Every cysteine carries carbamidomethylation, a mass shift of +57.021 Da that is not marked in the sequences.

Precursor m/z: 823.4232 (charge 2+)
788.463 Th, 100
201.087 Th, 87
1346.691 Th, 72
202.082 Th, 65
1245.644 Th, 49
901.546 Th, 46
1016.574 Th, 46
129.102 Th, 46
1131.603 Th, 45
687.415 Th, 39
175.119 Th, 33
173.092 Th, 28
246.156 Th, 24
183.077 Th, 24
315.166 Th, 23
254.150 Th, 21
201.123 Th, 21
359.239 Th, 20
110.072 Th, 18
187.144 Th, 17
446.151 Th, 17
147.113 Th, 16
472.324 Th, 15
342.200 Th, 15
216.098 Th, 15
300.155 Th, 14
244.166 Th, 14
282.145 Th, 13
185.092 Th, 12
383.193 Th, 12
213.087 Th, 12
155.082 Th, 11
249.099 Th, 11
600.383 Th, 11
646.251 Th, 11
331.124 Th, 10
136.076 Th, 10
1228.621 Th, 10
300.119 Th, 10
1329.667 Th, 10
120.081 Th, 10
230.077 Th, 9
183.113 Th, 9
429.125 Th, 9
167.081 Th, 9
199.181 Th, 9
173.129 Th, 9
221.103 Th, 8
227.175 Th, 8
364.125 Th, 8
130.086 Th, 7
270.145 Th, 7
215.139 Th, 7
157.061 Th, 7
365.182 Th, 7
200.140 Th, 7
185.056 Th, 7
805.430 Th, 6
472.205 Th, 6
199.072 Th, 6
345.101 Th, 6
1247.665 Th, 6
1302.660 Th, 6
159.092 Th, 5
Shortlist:
1. EAVTNDDITSQLLAR (prob. 99%)
Modified residues: none
Monoisotopic mass: 1644.8319 Da
Mass error: -0.0 ppm
Explained intensity: 74%
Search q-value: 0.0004
Observed mass: 1644.832 Da
What each peak is: y1+ at 175.119 | y2+ at 246.156 | y3+ at 359.239 | y4+ at 472.324 | y5+ at 600.383 | y6+ at 687.415 | y7+ at 788.463 | y8+ at 901.546 | y9+ at 1016.574 | y10+ at 1131.603 | y11+ at 1245.644 | y12+ at 1346.691 | b2+ at 201.087 | b3+ at 300.155 | y11-NH3+ at 1228.621 | y12-NH3+ at 1329.667 | b2-H2O+ at 183.077 | b3-H2O+ at 282.145 | b4-H2O+ at 383.193 | a2+ at 173.092 | internal-VT-CO at 173.129 | internal-VT-H2O at 183.113 | internal-IT-CO at 187.144 | internal-LL-CO at 199.181 | internal-VT at 201.123 | internal-ND-CO at 202.082 | internal-IT at 215.139 | internal-TN at 216.098 | internal-LL at 227.175 | internal-ND at 230.077 | internal-VTN at 315.166 | internal-TND at 331.124 | internal-NDD at 345.101 | internal-TNDD at 446.151

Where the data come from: The study covers Spodoptera frugiperda and Trichoplusia ni. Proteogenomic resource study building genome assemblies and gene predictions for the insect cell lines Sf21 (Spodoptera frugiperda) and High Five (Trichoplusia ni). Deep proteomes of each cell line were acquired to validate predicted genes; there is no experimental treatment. Experimental condition: strain: Sf21; material: cells; extract: tryptic peptides, high pH reversed-phase prefractionated; method: MaxQuant Andromeda peak list, HCD FTMS. Peptides were generated by digestion with trypsin. The software merged each recognised isotope cluster into one peak at charge 1.